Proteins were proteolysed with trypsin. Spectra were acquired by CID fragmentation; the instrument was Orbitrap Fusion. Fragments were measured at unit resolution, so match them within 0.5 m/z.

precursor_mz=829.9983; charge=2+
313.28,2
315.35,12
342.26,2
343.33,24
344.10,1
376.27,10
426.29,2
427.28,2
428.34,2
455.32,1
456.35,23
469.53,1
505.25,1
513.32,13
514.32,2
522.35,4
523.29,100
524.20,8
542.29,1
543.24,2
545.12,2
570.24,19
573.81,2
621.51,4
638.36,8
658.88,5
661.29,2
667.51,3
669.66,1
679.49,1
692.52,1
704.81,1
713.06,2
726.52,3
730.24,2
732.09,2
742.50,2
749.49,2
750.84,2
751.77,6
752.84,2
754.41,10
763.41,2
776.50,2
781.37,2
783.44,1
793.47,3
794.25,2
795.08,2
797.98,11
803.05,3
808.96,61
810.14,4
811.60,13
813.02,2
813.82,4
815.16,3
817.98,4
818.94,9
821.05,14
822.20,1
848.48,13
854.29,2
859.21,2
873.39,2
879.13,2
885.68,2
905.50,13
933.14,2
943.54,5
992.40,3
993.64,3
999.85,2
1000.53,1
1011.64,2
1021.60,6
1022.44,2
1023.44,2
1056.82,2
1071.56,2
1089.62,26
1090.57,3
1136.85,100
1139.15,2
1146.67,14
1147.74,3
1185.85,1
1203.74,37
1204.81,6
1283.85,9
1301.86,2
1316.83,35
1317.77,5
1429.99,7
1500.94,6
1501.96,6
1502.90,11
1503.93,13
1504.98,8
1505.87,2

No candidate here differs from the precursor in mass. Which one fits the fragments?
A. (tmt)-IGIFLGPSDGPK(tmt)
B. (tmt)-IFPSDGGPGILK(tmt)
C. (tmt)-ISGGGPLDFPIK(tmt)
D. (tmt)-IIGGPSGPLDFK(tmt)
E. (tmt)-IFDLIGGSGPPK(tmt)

The peptide is (tmt)-IIGGPSGPLDFK(tmt) (D). Series b and y, matched ions: 10 for A, 7 for B, 7 for C, 24 for D and 7 for E.

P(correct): 99%
Peak identities: a1+ at 315.35, b1+ at 343.33, y1+ at 376.27, a2+ at 428.34, b2+ at 456.35, b3+ at 513.32, b3+ M+1 at 514.32, y2+ at 523.29, y2+ M+1 at 524.20, b4+ at 570.24, y3+ at 638.36, y11++ at 658.88, b5+ at 667.51, a6+ at 726.52, b6+ at 754.41, b7-H2O+ at 793.47, b7+ at 811.60, prec-H2O++ at 821.05, y5+ at 848.48, y6+ at 905.50, b9+ at 1021.60, b9+ M+1 at 1022.44, y8-H2O+ at 1071.56, y8+ at 1089.62, y8+ M+1 at 1090.57, b10+ at 1136.85, y9+ at 1146.67, y9+ M+1 at 1147.74, y10+ at 1203.74, y10+ M+1 at 1204.81, b11+ at 1283.85, y11+ at 1316.83, y11+ M+1 at 1317.77